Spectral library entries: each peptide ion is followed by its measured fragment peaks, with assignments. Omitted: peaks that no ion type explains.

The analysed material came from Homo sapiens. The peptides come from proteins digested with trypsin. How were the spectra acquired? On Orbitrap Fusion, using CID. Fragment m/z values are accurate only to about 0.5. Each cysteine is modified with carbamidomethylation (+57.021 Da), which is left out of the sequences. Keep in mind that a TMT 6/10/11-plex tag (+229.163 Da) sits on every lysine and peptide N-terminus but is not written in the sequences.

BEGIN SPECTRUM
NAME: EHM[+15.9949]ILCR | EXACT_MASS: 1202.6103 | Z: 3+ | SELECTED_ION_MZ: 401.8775
MZ Relative assignment
248.7 188 b(2)^2
322.4 809 b(3)^2
354.8 301 y(5)^2
359.3 183 b(1)
378.9 272 b(4)^2
395.8 1000 prec-H2O^3
448.2 400 y(3)
449.1 94 y(3) iso1
496.3 425 b(2)
497.4 72 b(2) iso1
561.3 319 y(4)
562.4 45 y(4) iso1
END SPECTRUM
Confidence: secure, 99%

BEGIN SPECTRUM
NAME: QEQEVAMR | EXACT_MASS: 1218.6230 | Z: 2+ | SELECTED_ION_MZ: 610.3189
MZ Relative assignment
175.1 76 y(1)
289.2 116 y(2)-NH3
306.2 51 y(2)
330.3 118 a(1)
358.2 292 b(1)
360.1 123 y(3)-NH3
459.3 160 a(2) or y(4)-NH3
476.2 696 y(4)
477.2 88 y(4) iso1
487.2 384 b(2)
488.3 55 b(2) iso1
615.3 103 b(3)
715.2 45 y(6)-H2O
716.3 206 y(6)-NH3 or a(4)
733.3 406 y(6)
734.4 73 y(6) iso1
744.3 1000 b(4)
745.4 160 b(4) iso1
815.3 54 a(5)
843.3 579 b(5)
862.2 411 y(7)
863.4 63 y(7) iso1
914.3 830 b(6)
915.3 164 b(6) iso1
1045.2 426 b(7)
1046.3 108 b(7) iso1
END SPECTRUM
Confidence: secure, 99%

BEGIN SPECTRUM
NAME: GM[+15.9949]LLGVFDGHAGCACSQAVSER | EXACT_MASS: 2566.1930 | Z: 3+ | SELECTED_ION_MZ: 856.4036
MZ Relative assignment
637.2 612 b(10)^2
745.6 829 y(14)^2
816.7 822 b(14)^2
936.2 339 y(8)
1007.2 306 y(9)
1078.2 526 b(8)
1079.2 284 b(8) iso1
1135.3 259 b(9)
1224.2 1000 y(11)
1225.2 695 y(11) iso1
1295.3 553 y(12)
1296.3 360 y(12) iso1
END SPECTRUM
Confidence: secure, 99%